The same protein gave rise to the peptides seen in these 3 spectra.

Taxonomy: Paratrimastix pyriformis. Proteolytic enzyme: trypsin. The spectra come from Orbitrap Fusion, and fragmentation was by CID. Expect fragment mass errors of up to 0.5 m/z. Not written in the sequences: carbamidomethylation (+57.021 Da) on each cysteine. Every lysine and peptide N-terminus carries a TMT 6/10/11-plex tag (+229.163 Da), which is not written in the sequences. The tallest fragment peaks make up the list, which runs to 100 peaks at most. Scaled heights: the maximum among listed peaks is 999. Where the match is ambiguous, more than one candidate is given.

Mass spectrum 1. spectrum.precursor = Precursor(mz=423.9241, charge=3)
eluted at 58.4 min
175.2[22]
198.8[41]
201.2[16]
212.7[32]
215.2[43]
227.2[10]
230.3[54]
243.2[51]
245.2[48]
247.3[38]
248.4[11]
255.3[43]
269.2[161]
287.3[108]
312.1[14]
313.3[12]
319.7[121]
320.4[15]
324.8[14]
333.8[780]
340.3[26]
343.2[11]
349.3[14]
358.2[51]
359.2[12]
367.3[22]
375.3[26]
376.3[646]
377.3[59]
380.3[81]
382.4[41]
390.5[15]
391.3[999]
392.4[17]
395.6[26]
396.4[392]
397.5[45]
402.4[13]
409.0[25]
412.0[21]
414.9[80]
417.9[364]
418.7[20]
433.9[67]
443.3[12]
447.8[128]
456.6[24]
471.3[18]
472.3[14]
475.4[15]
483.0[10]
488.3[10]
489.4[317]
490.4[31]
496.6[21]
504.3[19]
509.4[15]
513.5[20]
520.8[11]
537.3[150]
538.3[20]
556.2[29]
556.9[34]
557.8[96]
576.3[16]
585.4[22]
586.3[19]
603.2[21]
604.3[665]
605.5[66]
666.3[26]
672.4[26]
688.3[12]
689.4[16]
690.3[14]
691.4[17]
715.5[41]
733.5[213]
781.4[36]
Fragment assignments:
| m/z | ion |
|---|---|
| 376.3 | y1 |
| 489.4 | y2 |
| 604.3 | y3 |
| 733.5 | y4 |
| 367.3 | y4++ |
| 287.3 | b1 |
| 537.3 | b3 |
| 269.2 | b3++ |
| 333.8 | b4++ |
| 781.4 | b5 |
| 391.3 | b5++ |
| 447.8 | b6++ |
| 396.4 | a2 |
| 417.9 | parent-H2O+++ |
| 377.3 | y1 isotope |
| 490.4 | y2 isotope |
| 538.3 | b3 isotope |
| 605.5 | y3 isotope |
Likeliest peptide: GHIEDLK
Confidence: 99%

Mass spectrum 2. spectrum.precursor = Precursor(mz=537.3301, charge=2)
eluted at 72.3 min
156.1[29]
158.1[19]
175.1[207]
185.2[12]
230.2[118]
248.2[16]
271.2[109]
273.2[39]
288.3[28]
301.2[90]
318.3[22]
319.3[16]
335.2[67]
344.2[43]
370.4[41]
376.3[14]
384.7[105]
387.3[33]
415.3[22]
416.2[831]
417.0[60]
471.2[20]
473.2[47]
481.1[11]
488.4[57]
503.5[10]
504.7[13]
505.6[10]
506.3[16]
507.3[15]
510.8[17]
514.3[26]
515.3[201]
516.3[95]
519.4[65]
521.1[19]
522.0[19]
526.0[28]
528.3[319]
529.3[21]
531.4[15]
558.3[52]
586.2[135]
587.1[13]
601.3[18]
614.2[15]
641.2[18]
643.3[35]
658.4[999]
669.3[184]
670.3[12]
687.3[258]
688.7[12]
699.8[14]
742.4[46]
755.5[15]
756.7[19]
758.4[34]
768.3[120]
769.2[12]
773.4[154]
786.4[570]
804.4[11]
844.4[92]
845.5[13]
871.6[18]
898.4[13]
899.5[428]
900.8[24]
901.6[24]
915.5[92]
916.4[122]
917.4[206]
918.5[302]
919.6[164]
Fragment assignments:
| m/z | ion |
|---|---|
| 175.1 | y1 |
| 288.3 | y2 |
| 488.4 | y4 |
| 658.4 | y6 |
| 773.4 | y7 |
| 301.2 | b1 |
| 416.2 | b2 |
| 473.2 | b3 |
| 586.2 | b4 |
| 687.3 | b5 |
| 786.4 | b6 |
| 899.5 | b7 |
| 471.2 | y4-NH3 |
| 669.3 | b5-H2O |
| 273.2 | a1 |
| 558.3 | a4 |
| 758.4 | a6 |
| 528.3 | parent-H2O++ |
| 417.0 | b2 isotope |
| 587.1 | b4 isotope |
| 670.3 | b5-H2O isotope |
Likeliest peptide: ADGITVIR
Confidence: 99%

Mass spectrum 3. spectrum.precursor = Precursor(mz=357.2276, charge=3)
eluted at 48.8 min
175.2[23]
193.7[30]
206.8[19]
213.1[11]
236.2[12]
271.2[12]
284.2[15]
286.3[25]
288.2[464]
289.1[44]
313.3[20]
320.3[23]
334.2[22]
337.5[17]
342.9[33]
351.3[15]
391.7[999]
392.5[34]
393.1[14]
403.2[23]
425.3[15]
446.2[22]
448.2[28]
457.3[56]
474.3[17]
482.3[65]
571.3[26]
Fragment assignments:
| m/z | ion |
|---|---|
| 175.2 | y1 |
| 288.2 | y2 |
| 403.2 | y3 |
| 474.3 | y4 |
| 571.3 | y5 |
| 286.3 | y5++ |
| 342.9 | y6++ |
| 193.7 | b1++ |
| 391.7 | b5++ |
| 448.2 | b6++ |
| 457.3 | y4-NH3 |
| 482.3 | b2-NH3 |
Likeliest peptide: RIPADLR
Confidence: 99%

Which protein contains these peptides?
Arsenite methyltransferase (PAPYR_6075, A0ABQ8UL97).

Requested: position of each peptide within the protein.
GHIEDLK (134-140), RIPADLR (195-201), ADGITVIR (494-501).

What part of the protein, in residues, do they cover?
The peptides include 22 of the 724 residues of the protein (3%).